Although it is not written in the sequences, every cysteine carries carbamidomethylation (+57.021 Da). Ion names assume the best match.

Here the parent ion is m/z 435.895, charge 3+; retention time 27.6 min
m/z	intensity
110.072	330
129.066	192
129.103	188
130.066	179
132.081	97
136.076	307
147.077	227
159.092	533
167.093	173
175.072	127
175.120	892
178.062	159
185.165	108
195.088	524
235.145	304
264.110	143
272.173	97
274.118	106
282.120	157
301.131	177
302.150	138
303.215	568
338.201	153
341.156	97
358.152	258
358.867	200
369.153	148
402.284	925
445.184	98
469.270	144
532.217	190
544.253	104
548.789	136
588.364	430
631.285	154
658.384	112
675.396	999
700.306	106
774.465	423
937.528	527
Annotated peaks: y(1) +R (175.12), y(2) +K (303.22), y(3) +V (402.28), y(4) +W (588.36), y(5) +S (675.40), y(5)(2+) (338.20), y(6) +V (774.47), y(7) +Y (937.53), y(7)(2+) (469.27), y(8)(3+) +H (358.87), b(2) +SS (175.07), b(4) +GH (369.15), b(5) +Y (532.22), b(6) +V (631.29), b(7)-H2O (700.31), a(2) (147.08), a(4) (341.16), GH-CO internal (167.09), GH internal (195.09), SGH-H2O internal (264.11), SW internal (274.12), SGH internal (282.12), HY internal (301.13), GHY internal (358.15), SGHY internal (445.18), H immonium (110.07), Y immonium (136.08), W immonium (159.09)
Candidate: SSGHYVSWVKR
Posterior probability: 0.99
Molecular formula: C59H88N18O16
Cleavages seen: 9 of 10
Protein: Ubiquitin carboxyl-terminal hydrolase 14 (USP14, P54578)
Protein positions: 432-442
Organism: Homo sapiens
Observed mass: 1304.663 Da
Order not fixed by the main ion series: none

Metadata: Sample origin: Homo sapiens. Ions fragmented via HCD.